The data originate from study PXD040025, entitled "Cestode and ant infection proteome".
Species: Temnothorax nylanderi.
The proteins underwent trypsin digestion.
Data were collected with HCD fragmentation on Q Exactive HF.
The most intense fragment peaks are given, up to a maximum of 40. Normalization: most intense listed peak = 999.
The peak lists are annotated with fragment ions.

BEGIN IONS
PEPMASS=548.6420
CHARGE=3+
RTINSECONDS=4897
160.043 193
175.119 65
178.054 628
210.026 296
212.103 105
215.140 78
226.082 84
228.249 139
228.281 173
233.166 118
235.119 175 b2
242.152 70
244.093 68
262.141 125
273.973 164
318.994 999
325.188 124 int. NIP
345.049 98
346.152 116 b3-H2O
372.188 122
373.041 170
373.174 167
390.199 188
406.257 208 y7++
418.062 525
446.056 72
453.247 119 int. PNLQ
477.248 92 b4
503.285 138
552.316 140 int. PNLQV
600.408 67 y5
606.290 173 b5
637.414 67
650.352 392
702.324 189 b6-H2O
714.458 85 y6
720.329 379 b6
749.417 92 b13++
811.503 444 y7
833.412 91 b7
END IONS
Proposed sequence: HPELENIPNLQVIK 99%
Molecular formula: C74H122N20O22 | Explained intensity: 32% | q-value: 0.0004 | Precursor neutral mass: 1642.904 Da | Residues whose order the peaks leave open: H1-P2, E3-L4, L10-I13